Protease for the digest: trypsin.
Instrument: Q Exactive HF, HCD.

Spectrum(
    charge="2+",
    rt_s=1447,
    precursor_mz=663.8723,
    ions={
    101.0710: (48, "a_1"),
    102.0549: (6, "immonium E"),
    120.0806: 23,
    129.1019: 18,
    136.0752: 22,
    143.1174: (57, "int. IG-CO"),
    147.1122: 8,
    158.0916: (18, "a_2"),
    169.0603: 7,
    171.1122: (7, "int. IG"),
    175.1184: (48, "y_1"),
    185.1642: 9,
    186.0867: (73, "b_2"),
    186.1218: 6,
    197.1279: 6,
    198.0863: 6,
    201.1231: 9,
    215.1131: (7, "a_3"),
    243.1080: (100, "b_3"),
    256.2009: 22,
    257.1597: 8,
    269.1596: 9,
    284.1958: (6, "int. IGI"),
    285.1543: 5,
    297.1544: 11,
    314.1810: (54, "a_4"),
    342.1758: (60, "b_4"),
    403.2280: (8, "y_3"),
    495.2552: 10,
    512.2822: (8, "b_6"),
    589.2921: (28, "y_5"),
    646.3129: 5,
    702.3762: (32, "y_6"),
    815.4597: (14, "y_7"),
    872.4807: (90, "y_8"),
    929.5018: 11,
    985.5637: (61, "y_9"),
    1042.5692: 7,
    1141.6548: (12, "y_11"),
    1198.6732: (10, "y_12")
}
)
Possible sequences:
1. [Carbamidomethyl]-AGGVIGILGELDR (probable, 85%)
Modifications: carbamidomethylation on the N-terminus; Precursor mass error: -0.2 ppm; Share of listed intensity explained: 79%; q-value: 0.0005; Measured neutral mass: 1325.730 Da